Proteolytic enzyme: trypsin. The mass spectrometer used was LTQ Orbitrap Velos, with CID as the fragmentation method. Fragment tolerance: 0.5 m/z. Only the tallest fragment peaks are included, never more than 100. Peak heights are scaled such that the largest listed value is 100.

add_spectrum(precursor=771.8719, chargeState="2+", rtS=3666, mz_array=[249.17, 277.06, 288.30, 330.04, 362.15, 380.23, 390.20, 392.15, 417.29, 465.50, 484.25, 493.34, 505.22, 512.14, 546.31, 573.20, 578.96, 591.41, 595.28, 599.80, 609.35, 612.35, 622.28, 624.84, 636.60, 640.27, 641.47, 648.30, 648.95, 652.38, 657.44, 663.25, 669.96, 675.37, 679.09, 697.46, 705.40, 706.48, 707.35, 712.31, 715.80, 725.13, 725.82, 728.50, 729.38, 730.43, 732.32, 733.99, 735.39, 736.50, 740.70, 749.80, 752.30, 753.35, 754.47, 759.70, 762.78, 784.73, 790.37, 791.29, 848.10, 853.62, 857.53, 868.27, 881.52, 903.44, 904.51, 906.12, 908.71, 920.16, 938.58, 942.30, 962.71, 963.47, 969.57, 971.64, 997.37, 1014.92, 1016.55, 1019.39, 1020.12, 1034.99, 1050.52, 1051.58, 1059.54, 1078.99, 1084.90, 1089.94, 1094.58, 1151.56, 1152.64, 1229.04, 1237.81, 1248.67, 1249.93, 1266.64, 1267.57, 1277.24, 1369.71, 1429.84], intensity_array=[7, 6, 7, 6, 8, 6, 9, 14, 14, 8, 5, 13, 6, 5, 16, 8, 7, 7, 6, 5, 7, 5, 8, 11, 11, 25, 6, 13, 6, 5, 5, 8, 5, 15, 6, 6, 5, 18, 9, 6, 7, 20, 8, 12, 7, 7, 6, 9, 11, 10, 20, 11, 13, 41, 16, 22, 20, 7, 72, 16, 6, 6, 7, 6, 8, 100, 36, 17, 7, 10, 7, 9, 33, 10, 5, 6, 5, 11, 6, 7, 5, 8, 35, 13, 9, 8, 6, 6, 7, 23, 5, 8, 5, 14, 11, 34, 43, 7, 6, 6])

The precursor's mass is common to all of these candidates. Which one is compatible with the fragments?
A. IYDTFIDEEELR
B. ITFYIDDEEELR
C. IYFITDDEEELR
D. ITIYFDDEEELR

A - IYDTFIDEEELR. Matched b and y ions per candidate: 18 for A, 12 for B, 12 for C and 10 for D.

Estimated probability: 99%
Interpreted peaks:
mz,ion
288.30,y2
417.29,y3
546.31,y4
675.37,y5
790.37,y6
903.44,y7
1050.52,y8
1151.56,y9
1266.64,y10
277.06,b2
392.15,b3
493.34,b4
640.27,b5
753.35,b6
997.37,b8
1248.67,y10-H2O
624.84,y10-H2O++
706.48,y11-H2O++
622.28,b5-H2O
735.39,b6-H2O
249.17,a2
612.35,a5
762.78,precursor-H2O++
754.47,b6 isotope
791.29,y6 isotope
904.51,y7 isotope
1051.58,y8 isotope
1152.64,y9 isotope